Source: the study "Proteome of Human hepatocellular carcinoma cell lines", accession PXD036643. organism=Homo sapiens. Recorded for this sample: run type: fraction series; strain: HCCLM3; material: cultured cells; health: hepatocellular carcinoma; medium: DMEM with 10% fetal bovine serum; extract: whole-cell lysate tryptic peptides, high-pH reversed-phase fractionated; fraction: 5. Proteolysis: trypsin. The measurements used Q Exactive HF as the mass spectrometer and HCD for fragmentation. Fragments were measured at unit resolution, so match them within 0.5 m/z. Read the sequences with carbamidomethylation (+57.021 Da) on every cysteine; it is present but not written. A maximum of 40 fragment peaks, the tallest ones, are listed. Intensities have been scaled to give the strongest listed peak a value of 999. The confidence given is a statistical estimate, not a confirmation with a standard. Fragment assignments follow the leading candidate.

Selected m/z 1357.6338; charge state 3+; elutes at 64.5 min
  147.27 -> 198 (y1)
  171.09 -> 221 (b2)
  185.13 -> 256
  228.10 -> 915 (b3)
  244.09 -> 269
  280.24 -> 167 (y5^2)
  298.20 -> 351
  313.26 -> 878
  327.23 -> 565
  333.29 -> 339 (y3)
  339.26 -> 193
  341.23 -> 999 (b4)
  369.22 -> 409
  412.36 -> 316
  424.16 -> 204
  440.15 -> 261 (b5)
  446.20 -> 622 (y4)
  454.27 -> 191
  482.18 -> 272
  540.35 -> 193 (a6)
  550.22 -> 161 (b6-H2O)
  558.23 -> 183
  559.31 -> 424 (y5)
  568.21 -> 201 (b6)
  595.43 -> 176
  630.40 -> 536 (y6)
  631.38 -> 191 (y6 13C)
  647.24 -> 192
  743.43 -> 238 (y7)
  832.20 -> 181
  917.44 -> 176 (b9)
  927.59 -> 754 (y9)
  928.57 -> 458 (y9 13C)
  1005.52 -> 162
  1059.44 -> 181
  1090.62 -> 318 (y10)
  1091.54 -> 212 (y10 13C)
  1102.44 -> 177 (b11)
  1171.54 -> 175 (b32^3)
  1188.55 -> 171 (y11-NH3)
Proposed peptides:
#1 LGGLVQPHDGQCHLNEANEYTASNQMDYPSLALLGEK as its M+1 isotope: 0.65
#2 LGGLVQPHDGQCHLNEAN[+0.9840]EYTASNQMDYPSLALLGEK: 0.05
#3 LGGLVQPHDGQCHLN[+0.9840]EANEYTASNQMDYPSLALLGEK: 0.05
#4 LGGLVQPHDGQCHLNEANEYTASN[+0.9840]QMDYPSLALLGEK: 0.05
From protein: Integrin beta-5 (ITGB5, P18084) | Protein positions: 289-325 | Protein's organism: Homo sapiens